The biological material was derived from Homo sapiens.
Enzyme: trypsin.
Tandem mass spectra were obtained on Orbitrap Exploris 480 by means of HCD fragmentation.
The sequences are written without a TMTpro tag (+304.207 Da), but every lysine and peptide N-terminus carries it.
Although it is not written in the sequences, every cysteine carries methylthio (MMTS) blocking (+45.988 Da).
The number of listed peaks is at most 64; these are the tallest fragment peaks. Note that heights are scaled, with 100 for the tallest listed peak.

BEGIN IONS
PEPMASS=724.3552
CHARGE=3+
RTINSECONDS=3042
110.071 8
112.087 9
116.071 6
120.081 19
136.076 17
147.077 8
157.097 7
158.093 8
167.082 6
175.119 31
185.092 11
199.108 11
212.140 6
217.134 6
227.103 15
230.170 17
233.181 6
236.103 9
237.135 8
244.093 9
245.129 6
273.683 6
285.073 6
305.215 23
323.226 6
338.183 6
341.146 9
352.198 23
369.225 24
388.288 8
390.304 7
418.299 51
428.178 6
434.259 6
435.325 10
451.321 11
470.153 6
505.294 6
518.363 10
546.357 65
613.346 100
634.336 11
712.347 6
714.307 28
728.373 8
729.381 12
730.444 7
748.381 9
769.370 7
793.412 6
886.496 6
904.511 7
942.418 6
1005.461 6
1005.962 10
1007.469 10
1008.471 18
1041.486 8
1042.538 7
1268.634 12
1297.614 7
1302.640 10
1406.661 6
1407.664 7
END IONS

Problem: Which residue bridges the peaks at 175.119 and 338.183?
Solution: The gap amounts to 163.064; the matching residue is tyrosine (Y) at residue mass 163.063.

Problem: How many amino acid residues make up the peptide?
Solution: Residues: 15.

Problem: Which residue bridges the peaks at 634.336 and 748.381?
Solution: The match is asparagine (N): gap 114.045, residue mass 114.043.

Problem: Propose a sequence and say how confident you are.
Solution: EAENPREVLDQVCYR [secure]

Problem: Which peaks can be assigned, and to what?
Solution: 175.12 y1; 338.18 y2; 244.09 y3(2+); 714.31 y5; 942.42 y7; 1041.49 y8; 712.35 y11(2+); 769.37 y12(2+); 434.26 b1; 505.29 b2; 634.34 b3; 748.38 b4; 729.38 b10(2+); 793.41 b11(2+); 158.09 y1-17; 470.15 y3-17; 1406.66 y11-17; 341.15 internal-ENP; 112.09 Imm-R-17; 136.08 Imm-Y; 305.22 intact tag; 1407.66 y11-17 iso1

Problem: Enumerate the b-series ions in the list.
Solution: b1, b2, b3, b4, b10 and b11.

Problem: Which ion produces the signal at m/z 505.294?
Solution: The signal at m/z 505.294 is annotated b2: the first 2 residues (EA), charge 1+.

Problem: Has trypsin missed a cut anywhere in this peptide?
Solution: Missed sites: 1, after R6.

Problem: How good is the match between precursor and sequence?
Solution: Calculated m/z 724.3563 implies an error of -1.6 ppm.